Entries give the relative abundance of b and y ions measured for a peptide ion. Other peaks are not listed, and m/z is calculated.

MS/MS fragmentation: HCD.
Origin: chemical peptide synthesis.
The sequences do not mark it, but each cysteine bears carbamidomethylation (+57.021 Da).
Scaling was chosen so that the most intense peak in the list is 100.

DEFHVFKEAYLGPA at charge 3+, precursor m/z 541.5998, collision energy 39
• 187.108, 100 (y2)
• 244.129, 16 (y3)
• 245.077, 16 (b2)
• 516.743, 3 (b8(2+))
• 529.204, 40 (b4)
• 552.261, 4 (b9(2+))
• 628.273, 35 (b5)
• 775.341, 16 (b6)
• 903.436, 2 (b7)
• 1032.479, 2 (b8)
• 1103.516, 2 (b9)

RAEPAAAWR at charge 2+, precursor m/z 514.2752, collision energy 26
• 175.119, 61 (y1)
• 228.146, 7 (b2)
• 357.188, 88 (b3)
• 525.278, 7 (b5)
• 596.315, 17 (b6)
• 667.352, 69 (b7)
• 671.362, 100 (y6)
• 800.405, 12 (y7)
• 853.432, 49 (b8)
• 871.442, 36 (y8)

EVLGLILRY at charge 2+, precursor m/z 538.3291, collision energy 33
• 182.081, 2 (y1)
• 229.118, 28 (b2)
• 282.679, 1 (y4(2+))
• 338.182, 8 (y2)
• 339.221, 1 (y5(2+))
• 342.202, 1 (b3)
• 399.224, 3 (b4)
• 424.274, 2 (y7(2+))
• 451.266, 28 (y3)
• 512.308, 1 (b5)
• 564.350, 49 (y4)
• 677.434, 21 (y5)
• 734.456, 100 (y6)
• 847.540, 75 (y7)
• 894.577, 1 (b8)
• 946.608, 1 (y8)